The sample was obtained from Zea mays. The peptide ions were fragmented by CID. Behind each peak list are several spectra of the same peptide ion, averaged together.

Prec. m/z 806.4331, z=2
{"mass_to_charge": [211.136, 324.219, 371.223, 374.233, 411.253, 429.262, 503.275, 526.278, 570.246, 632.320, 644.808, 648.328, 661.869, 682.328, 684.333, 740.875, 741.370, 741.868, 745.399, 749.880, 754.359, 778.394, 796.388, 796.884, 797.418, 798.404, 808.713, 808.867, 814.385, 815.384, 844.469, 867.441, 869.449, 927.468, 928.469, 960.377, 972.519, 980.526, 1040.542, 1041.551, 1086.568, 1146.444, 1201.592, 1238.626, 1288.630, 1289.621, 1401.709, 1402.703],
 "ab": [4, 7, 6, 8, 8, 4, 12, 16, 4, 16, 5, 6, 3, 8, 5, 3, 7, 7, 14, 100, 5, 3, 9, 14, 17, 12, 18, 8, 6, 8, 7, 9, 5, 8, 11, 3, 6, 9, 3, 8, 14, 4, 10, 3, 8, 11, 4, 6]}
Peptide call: IPLSN[Deamidated]NQVIEEGLGK [0.98]
Formula: C70H118N18O25; Calculated monoisotopic mass: 1610.8516 Da; Bond coverage: 11 of 14; Residues the ladder does not order: G12-K15
Peak labels: {"y4": 374.233, "y5": 503.275, "y6": 632.320, "y7": 745.399, "y8": 844.469, "y9": 972.519, "y10": 1086.568, "y11": 1201.592, "y12": 1288.630, "y12^2+": 644.808, "y13": 1401.709, "y14^2+": 749.880, "b2": 211.136, "b3": 324.219, "b4": 411.253, "b5": 526.278, "b8": 867.441, "b9": 980.526, "b11": 1238.626, "y14-18^2+": 740.875, "y14-17^2+": 741.370, "precursor-18^2+": 797.418, "y14-17^2+ isotope": 741.868, "y12 isotope": 1289.621, "y13 isotope": 1402.703}